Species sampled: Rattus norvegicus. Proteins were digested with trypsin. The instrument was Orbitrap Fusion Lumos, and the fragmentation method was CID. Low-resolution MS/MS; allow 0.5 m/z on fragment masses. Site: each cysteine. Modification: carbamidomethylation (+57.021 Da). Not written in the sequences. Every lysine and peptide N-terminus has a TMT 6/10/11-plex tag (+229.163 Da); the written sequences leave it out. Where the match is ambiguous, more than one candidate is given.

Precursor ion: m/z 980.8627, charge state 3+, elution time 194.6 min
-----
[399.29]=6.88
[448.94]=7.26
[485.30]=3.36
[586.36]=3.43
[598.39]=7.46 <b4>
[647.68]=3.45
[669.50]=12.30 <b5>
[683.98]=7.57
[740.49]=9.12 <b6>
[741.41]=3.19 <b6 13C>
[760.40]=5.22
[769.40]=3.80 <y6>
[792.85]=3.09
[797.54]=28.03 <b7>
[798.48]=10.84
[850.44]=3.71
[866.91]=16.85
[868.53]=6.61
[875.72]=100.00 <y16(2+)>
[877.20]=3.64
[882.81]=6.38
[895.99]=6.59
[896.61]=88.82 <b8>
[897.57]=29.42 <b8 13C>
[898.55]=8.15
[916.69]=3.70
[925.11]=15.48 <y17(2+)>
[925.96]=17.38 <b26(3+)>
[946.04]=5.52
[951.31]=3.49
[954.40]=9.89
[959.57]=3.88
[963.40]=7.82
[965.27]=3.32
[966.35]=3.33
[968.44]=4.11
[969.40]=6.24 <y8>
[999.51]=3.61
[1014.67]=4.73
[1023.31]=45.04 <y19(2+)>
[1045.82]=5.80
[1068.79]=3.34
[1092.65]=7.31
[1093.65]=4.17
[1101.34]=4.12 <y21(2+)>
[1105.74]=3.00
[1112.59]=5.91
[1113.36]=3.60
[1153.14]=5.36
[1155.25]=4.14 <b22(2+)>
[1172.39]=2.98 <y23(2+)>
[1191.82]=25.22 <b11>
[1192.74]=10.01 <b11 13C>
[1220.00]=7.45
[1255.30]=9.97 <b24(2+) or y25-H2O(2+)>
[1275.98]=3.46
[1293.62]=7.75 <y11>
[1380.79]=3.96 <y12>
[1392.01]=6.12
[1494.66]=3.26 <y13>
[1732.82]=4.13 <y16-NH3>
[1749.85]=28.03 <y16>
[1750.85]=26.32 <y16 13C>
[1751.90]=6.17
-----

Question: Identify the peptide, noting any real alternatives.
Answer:
1. AIAIAAGVPVVPGTNSPINSLHEAHEF: confident, 99%

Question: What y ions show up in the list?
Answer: y6, y8, y11, y12, y13, y16, y17, y19, y21 and y23.

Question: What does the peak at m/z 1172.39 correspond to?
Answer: Assignment for m/z 1172.39: y23(2+), i.e. the last 23 residues (AAGVPVVPGTNSPINSLHEAHEF), charge 2+.

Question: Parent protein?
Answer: Pyruvate carboxylase, mitochondrial (Pc, P52873), residues 157 to 183.

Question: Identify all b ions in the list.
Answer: b4, b5, b6, b7, b8, b11, b22 and b26.